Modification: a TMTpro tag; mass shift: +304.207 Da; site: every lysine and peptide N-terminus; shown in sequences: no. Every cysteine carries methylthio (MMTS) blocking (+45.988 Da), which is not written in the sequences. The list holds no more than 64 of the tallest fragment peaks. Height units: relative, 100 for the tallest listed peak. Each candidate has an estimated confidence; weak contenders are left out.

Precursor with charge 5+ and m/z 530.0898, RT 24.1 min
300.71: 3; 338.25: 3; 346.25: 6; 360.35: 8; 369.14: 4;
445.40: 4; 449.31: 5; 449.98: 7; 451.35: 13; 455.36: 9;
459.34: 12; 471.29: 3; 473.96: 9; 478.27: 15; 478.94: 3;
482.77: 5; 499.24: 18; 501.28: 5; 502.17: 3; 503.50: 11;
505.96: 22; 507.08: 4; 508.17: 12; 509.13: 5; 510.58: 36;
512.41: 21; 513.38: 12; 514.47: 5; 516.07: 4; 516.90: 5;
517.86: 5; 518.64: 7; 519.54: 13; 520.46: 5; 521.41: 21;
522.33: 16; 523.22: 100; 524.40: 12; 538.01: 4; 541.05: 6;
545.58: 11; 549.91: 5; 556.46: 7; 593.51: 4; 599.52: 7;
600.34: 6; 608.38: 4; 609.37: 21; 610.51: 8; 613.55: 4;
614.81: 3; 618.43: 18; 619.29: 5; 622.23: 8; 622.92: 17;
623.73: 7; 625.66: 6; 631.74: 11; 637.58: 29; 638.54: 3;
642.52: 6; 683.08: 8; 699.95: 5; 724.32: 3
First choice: GHTHSSAEHDKNQSAK
Estimated confidence: almost certain, 99%
Mods: only the fixed ones | Chemical formula: C93[13C]21H183N29[15N]6O36 | Precursor error: +1.3 ppm | Backbone bonds with an ion: 4 of 15 | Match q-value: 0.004 | Observed mass: 2645.413 Da
Ion assignments:
451.35 y1
455.36 b10(3+)
471.29 a2
499.24 b2
609.37 y3
610.51 y3 iso1
637.58 y12(3+) or b12(3+)

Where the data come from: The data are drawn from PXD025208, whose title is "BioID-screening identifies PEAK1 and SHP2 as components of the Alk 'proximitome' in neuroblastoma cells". Biological source: Homo sapiens. Sample details: strain: neuroblastoma cell line expressing inducible ALK-BirA*; material: cells; extract: streptavidin pull-down of biotinylated proteins. The digestion used trypsin. How were the spectra acquired? On Orbitrap Fusion Lumos, using CID. Fragment masses are of low resolution, good to about 0.5 m/z.